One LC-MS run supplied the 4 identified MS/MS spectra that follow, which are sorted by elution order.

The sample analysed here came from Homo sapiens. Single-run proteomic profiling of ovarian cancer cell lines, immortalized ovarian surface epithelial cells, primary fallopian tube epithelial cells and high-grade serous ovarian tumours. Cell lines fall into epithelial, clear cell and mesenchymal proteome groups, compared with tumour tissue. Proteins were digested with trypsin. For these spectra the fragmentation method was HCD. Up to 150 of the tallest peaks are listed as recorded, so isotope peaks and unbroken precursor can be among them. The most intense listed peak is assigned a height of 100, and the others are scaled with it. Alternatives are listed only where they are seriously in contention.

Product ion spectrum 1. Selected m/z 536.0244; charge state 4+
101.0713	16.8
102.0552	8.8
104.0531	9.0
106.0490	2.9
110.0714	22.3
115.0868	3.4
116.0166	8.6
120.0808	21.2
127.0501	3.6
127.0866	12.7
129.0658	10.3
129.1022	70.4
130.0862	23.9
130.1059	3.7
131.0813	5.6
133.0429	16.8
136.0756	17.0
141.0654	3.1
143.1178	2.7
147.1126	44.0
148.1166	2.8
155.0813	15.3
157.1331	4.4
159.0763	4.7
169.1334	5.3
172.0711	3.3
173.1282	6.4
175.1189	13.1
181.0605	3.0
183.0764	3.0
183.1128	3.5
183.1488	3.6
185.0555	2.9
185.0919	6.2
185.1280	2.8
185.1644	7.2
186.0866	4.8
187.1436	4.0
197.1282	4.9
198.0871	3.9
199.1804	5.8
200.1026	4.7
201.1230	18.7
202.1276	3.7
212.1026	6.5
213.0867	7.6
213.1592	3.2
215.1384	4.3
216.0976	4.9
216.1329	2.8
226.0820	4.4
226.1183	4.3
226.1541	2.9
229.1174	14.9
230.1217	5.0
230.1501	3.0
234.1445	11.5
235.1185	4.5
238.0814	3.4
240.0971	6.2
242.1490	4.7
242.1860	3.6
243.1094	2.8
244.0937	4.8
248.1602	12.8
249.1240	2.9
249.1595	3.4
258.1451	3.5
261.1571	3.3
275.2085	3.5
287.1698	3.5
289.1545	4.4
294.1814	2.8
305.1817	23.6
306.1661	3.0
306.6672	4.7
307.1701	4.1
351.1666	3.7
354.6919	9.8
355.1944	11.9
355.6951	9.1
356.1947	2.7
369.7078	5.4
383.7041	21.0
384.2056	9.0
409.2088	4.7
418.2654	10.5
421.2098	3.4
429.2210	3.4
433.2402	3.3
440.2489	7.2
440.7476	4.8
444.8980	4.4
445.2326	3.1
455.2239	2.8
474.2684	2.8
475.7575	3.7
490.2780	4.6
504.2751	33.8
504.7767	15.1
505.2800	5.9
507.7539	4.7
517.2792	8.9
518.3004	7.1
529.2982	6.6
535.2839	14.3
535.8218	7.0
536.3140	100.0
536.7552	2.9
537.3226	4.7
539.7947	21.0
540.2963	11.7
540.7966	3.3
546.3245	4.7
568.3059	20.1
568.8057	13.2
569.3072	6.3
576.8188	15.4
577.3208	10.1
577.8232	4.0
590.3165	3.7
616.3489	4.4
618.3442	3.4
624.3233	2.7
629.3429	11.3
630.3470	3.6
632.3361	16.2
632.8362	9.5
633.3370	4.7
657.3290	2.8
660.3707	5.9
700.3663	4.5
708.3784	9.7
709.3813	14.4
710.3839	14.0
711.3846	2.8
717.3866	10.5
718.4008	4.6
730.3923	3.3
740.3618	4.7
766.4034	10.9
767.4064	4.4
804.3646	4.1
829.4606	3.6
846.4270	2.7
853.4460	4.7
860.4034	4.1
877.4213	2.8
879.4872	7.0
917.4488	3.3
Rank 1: MREIVHIQAGQC(cam)GNQIGTK via the M+1 peak
Confidence: highly likely
Modified residues: carbamidomethylation on C12
Monoisotopic mass: 2139.0677 Da
Explained intensity: 45%
Peak identities: 101.0713 = Q immonium; 102.0552 = E immonium; 104.0531 = M immonium; 110.0714 = H immonium; 129.1022 = y1-H2O; 130.0862 = y1-NH3; 130.1059 = y1-H2O M+1; 133.0429 = C(cam) immonium; 147.1126 = y1; 148.1166 = y1 M+1; 201.1230 = y4-NH3++; 230.1501 = y2-H2O; 248.1602 = y2; 287.1698 = y3-H2O; 305.1817 = y3; 356.1947 = int(NQI); 383.7041 = b6++; 384.2056 = b6++ M+1; 418.2654 = y4; 440.2489 = b7++; 440.7476 = b7++ M+1; 504.2751 = b8++; 504.7767 = b8++ M+1; 505.2800 = b8++ M+2; 529.2982 = y5-NH3; 539.7947 = b9++; 540.2963 = b9++ M+1; 540.7966 = b9++ M+2; 546.3245 = y5; 568.3059 = b10++; 568.8057 = b10++ M+1; 569.3072 = b10++ M+2; 629.3429 = b5; 630.3470 = b5 M+1; 632.3361 = b11++; 632.8362 = b11++ M+1; 633.3370 = b11++ M+2; 660.3707 = y6; 700.3663 = y7-NH3; 717.3866 = y7; 766.4034 = b6; 767.4064 = b6 M+1; 853.4460 = y16-H2O++; 877.4213 = y8; 879.4872 = b7

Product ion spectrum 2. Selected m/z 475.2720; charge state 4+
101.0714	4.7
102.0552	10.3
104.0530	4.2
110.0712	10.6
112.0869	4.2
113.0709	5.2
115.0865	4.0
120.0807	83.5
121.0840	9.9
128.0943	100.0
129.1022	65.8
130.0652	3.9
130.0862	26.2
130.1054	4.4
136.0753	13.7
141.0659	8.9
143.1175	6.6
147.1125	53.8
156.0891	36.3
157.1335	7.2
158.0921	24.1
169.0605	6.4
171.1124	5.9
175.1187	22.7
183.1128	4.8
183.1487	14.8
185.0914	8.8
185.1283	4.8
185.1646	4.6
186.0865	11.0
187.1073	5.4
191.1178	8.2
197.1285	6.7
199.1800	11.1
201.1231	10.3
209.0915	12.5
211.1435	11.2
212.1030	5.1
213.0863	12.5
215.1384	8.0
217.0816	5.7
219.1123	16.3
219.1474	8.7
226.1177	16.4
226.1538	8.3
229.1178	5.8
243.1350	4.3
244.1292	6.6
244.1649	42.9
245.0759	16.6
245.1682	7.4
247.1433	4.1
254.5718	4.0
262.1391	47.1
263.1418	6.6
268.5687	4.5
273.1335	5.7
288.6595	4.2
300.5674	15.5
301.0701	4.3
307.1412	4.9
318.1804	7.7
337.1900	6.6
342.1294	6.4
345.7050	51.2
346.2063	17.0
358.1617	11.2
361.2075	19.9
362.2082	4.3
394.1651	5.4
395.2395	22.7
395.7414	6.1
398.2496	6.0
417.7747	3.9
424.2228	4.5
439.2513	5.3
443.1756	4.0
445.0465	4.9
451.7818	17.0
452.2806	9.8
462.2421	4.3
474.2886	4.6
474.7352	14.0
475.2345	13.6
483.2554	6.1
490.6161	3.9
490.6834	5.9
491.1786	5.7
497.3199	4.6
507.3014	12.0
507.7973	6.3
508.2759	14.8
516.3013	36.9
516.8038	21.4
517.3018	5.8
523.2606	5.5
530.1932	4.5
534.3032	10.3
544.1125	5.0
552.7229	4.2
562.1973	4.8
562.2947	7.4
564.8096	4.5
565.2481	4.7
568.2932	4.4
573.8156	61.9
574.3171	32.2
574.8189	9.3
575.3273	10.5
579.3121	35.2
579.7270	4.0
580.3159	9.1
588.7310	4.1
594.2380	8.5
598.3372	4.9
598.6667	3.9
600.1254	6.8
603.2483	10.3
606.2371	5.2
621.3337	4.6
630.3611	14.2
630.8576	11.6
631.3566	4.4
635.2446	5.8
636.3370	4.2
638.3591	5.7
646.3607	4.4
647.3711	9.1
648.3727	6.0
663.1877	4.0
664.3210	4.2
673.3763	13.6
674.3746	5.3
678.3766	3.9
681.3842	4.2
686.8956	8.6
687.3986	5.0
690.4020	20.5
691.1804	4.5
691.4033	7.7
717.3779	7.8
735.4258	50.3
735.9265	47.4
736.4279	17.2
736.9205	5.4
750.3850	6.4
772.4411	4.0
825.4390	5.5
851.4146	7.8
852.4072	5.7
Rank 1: NANKPLLDEIVPVYRR via the M+1 peak
Confidence: highly likely
Modified residues: none
Monoisotopic mass: 1896.0581 Da
Explained intensity: 36%
Peak identities: 102.0552 = E immonium; 112.0869 = R-NH3 immonium; 136.0753 = Y immonium; 158.0921 = a2; 169.0605 = b2-NH3; 175.1187 = y1; 186.0865 = b2; 337.1900 = y5-NH3++; 345.7050 = y5++; 346.2063 = y5++ M+1; 358.1617 = int(LDE); 395.2395 = y6++; 395.7414 = y6++ M+1; 439.2513 = int(PLLD); 451.7818 = y7++; 452.2806 = y7++ M+1; 490.6161 = y12+++; 507.3014 = y8-H2O++; 516.3013 = y8++; 516.8038 = y8++ M+1; 517.3018 = y8++ M+2; 564.8096 = y9-H2O++; 568.2932 = int(PLLDE); 573.8156 = y9++; 574.3171 = y9++ M+1; 574.8189 = y9++ M+2; 621.3337 = b6-NH3; 630.3611 = y10++; 630.8576 = y10++ M+1; 631.3566 = y10++ M+2; 638.3591 = b6; 673.3763 = y5-NH3; 674.3746 = y5-NH3 M+1; 681.3842 = int(PLLDEI); 686.8956 = y11++; 687.3986 = y11++ M+1; 690.4020 = y5; 691.4033 = y5 M+1; 735.4258 = y12++; 735.9265 = y12++ M+1; 736.4279 = y12++ M+2; 772.4411 = y6-NH3

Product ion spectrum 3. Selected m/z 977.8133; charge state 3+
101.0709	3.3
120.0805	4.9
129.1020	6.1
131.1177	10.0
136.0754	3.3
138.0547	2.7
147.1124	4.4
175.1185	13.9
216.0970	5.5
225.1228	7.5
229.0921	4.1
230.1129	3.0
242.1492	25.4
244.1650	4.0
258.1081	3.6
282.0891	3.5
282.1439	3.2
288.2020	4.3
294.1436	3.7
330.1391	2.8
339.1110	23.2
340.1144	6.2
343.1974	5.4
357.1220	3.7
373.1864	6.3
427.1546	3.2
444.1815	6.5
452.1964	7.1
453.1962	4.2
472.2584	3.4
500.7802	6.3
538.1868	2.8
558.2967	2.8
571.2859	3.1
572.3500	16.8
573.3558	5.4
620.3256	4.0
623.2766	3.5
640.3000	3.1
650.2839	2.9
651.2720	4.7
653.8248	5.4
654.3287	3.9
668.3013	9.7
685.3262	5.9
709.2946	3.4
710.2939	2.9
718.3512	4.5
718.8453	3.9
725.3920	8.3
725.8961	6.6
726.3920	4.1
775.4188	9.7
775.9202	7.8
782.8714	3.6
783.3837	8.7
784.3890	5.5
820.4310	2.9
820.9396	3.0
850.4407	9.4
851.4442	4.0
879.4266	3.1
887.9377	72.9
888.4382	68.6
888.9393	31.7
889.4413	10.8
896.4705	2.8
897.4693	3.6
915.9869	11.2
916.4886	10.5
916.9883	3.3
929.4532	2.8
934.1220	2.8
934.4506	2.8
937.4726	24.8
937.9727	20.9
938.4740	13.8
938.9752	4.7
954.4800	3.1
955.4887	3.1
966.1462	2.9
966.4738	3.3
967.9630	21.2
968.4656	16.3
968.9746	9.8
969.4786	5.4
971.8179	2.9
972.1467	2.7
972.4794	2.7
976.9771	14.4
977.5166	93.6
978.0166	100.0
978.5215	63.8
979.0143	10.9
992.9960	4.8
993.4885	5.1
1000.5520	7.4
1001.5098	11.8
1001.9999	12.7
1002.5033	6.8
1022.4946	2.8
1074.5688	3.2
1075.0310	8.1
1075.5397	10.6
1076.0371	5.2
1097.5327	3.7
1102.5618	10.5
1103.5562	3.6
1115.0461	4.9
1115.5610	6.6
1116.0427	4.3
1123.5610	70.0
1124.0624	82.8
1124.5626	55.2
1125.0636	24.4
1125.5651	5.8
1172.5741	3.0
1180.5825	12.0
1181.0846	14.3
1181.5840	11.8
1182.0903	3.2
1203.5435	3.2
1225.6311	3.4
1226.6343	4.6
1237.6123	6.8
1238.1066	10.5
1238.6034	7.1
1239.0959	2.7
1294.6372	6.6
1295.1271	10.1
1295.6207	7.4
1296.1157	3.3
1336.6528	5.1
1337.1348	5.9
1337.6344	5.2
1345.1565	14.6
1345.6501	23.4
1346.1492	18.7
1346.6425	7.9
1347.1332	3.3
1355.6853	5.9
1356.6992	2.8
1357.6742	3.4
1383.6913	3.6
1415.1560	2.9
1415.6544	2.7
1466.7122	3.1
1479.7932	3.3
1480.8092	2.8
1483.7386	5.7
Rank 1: IQTNNNPFQVPIEEQRGDYDLNAVR via the M+1 peak
Confidence: highly likely
Modified residues: none
Monoisotopic mass: 2929.4318 Da
Explained intensity: 54%
Peak identities: 101.0709 = Q immonium; 120.0805 = F immonium; 136.0754 = Y immonium; 175.1185 = y1; 216.0970 = int(TN); 225.1228 = b2-NH3; 229.0921 = int(NN); 230.1129 = int(QT); 242.1492 = b2; 258.1081 = int(EQ); 330.1391 = int(TNN); 343.1974 = b3; 373.1864 = int(PFQ); 444.1815 = int(TNNN); 472.2584 = int(PFQV); 571.2859 = b5; 572.3500 = y5; 573.3558 = y5 M+1; 653.8248 = y11++; 654.3287 = y11++ M+1; 668.3013 = b6-NH3; 685.3262 = b6; 718.3512 = y12++; 782.8714 = y13++; 850.4407 = y7; 851.4442 = y7 M+1; 879.4266 = y15-NH3++; 887.9377 = y15++; 888.4382 = y15++ M+1; 888.9393 = y15++ M+2; 889.4413 = y15++ M+3; 929.4532 = b8; 937.4726 = y16++; 937.9727 = y16++ M+1; 938.4740 = y16++ M+2; 938.9752 = y16++ M+3; 971.8179 = prec-NH3+++; 972.1467 = prec-NH3+++ M+1; 972.4794 = prec-NH3+++ M+2; 992.9960 = y17-NH3++; 1001.5098 = y17++; 1022.4946 = y9; 1075.0310 = y18++; 1075.5397 = y18++ M+1; 1076.0371 = y18++ M+2; 1115.0461 = y19-NH3++; 1123.5610 = y19++; 1124.0624 = y19++ M+1; 1124.5626 = y19++ M+2; 1125.0636 = y19++ M+3; 1180.5825 = y20++; 1181.0846 = y20++ M+1; 1181.5840 = y20++ M+2; 1182.0903 = y20++ M+3; 1237.6123 = y21++; 1238.1066 = y21++ M+1; 1238.6034 = y21++ M+2; 1239.0959 = y21++ M+3; 1294.6372 = y22++; 1336.6528 = y23-NH3++; 1345.1565 = y23++; 1345.6501 = y23++ M+1; 1346.1492 = y23++ M+2; 1346.6425 = y23++ M+3

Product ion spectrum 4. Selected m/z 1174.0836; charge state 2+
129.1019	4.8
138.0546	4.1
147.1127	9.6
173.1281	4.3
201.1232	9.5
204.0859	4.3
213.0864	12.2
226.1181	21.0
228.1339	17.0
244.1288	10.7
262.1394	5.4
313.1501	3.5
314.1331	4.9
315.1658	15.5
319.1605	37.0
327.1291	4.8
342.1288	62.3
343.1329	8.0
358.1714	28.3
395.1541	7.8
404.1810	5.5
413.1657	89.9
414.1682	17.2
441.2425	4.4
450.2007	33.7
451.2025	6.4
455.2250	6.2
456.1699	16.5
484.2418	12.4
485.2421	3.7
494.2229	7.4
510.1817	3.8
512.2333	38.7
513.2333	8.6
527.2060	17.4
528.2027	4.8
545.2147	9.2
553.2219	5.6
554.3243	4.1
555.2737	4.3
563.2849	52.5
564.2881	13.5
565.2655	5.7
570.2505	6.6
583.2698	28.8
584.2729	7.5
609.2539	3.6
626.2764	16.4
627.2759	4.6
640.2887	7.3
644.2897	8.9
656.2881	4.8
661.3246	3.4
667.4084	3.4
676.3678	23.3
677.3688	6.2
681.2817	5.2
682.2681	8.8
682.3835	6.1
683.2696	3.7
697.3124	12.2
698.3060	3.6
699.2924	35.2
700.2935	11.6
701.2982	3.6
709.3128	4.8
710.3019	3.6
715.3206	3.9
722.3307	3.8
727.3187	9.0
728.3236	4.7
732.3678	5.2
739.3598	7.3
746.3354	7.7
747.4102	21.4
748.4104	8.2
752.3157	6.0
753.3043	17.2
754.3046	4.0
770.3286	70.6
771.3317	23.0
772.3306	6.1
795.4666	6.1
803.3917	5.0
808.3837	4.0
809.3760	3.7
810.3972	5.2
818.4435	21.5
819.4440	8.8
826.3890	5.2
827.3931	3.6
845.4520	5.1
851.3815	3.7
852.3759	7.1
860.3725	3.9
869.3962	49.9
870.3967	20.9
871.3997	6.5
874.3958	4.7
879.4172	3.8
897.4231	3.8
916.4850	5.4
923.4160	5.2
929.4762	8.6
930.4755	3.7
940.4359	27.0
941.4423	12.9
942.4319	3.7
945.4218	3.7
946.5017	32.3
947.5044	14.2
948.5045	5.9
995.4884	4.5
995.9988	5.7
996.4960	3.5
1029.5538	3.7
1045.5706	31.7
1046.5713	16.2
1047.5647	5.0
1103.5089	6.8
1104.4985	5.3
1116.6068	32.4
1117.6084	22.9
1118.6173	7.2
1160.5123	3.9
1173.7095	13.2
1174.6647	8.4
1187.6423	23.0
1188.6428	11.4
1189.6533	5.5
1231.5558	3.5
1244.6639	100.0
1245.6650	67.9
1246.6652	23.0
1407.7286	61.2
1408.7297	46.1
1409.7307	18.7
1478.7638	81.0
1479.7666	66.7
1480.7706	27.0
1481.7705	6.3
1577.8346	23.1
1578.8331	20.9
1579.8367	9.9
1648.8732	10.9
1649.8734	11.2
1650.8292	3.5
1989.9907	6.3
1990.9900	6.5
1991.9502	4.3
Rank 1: (carb)-SINPDEAVAYGAAVQAAILMGDK
Confidence: almost certain
Modified residues: carbamylation on the N-terminus
Monoisotopic mass: 2346.1526 Da
Explained intensity: 82%
Peak identities: 129.1019 = y1-H2O; 147.1127 = y1; 213.0864 = int(PD); 226.1181 = b2-H2O; 228.1339 = int(IN); 244.1288 = b2; 262.1394 = y2; 319.1605 = y3; 327.1291 = int(NPD); 342.1288 = int(PDE); 343.1329 = int(PDE) M+1; 358.1714 = b3; 413.1657 = int(PDEA); 414.1682 = int(PDEA) M+1; 450.2007 = y4; 451.2025 = y4 M+1; 455.2250 = b4; 456.1699 = int(NPDE); 512.2333 = int(PDEAV); 513.2333 = int(PDEAV) M+1; 553.2219 = b5-NH3; 563.2849 = y5; 564.2881 = y5 M+1; 570.2505 = b5; 583.2698 = int(PDEAVA); 584.2729 = int(PDEAVA) M+1; 676.3678 = y6; 677.3688 = y6 M+1; 681.2817 = b6-H2O; 682.2681 = b6-NH3; 683.2696 = b6-NH3 M+1; 699.2924 = b6; 700.2935 = b6 M+1; 701.2982 = b6 M+2; 747.4102 = y7; 748.4104 = y7 M+1; 752.3157 = b7-H2O; 753.3043 = b7-NH3; 754.3046 = b7-NH3 M+1; 770.3286 = b7; 771.3317 = b7 M+1; 772.3306 = b7 M+2; 818.4435 = y8; 819.4440 = y8 M+1; 851.3815 = b8-H2O; 852.3759 = b8-NH3; 869.3962 = b8; 870.3967 = b8 M+1; 871.3997 = b8 M+2; 923.4160 = b9-NH3; 929.4762 = y9-NH3; 930.4755 = y9-NH3 M+1; 940.4359 = b9; 941.4423 = b9 M+1; 946.5017 = y9; 947.5044 = y9 M+1; 948.5045 = y9 M+2; 1045.5706 = y10; 1046.5713 = y10 M+1; 1116.6068 = y11; 1117.6084 = y11 M+1; 1118.6173 = y11 M+2; 1160.5123 = b11; 1187.6423 = y12; 1188.6428 = y12 M+1; 1189.6533 = y12 M+2; 1231.5558 = b12; 1244.6639 = y13; 1245.6650 = y13 M+1; 1246.6652 = y13 M+2; 1407.7286 = y14; 1408.7297 = y14 M+1; 1409.7307 = y14 M+2; 1478.7638 = y15; 1479.7666 = y15 M+1; 1480.7706 = y15 M+2; 1481.7705 = y15 M+3; 1577.8346 = y16; 1578.8331 = y16 M+1; 1579.8367 = y16 M+2; 1648.8732 = y17; 1649.8734 = y17 M+1; 1989.9907 = y20; 1990.9900 = y20 M+1